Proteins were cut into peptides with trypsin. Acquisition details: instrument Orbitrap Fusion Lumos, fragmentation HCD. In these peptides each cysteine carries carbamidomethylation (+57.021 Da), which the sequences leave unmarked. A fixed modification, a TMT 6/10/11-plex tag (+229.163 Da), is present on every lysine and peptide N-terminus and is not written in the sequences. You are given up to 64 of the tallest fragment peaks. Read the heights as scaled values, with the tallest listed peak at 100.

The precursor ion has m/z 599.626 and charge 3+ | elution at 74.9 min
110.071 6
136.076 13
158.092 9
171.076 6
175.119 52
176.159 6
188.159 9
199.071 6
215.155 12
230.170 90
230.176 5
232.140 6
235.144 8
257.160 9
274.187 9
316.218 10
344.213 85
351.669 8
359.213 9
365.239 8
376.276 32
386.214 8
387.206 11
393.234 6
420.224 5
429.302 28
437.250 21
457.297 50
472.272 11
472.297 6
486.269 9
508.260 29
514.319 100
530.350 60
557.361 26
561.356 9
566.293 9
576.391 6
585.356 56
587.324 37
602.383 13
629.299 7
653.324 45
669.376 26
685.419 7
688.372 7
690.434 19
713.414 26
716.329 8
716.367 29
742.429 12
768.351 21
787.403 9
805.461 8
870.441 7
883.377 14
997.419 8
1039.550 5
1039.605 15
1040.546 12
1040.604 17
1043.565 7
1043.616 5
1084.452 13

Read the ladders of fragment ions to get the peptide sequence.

With m/z 599.626 and charge 3+, the precursor has a neutral mass of 1795.856 Da.

y series, read from the C-terminus, beginning at water plus a proton (19.018):
y1 175.119: +156.101 = R
y2 274.187: +99.068 = V
y3 437.250: +163.063 = Y
y4 566.293: +129.043 = E
y5 653.324: +87.031 = S
y6 768.351: +115.027 = D
y7 883.377: +115.026 = D
y8 997.419: +114.042 = N
y9 1084.452: +87.033 = S
From the final y ion to the full peptide (MH+): 712.41 = unidentified residues

b series from the N-terminal end, starting value H+ (1.007):
b1 344.213: +343.206 = N with the terminal +229.16
b2 457.297: +113.084 = L/I
b3 514.319: +57.022 = G
b4 585.356: +71.037 = A
b5 713.414: +128.058 = Q

Match: NIGAQSNDDSEYVR, calculated mass 1795.854 Da. Note that the steps do not separate L from I.

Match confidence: confident
Fragment matches: b3+ (514.319), cleaved tag (230.170), b1+ (344.213), b4+ (585.356), y1+ (175.119), b2+ (457.297), y5+ (653.324), a2+ (429.302), b5+ (713.414), a4+ (557.361), y6+ (768.351), y3+ (437.250), y7+ (883.377), Imm-Y (136.076), y9+ (1084.452), a1+ (316.218), y2+ (274.187), y4+ (566.293), y1-NH3+ (158.092), y2-NH3+ (257.160), y8+ (997.419), a5+ (685.419), y3-NH3+ (420.224)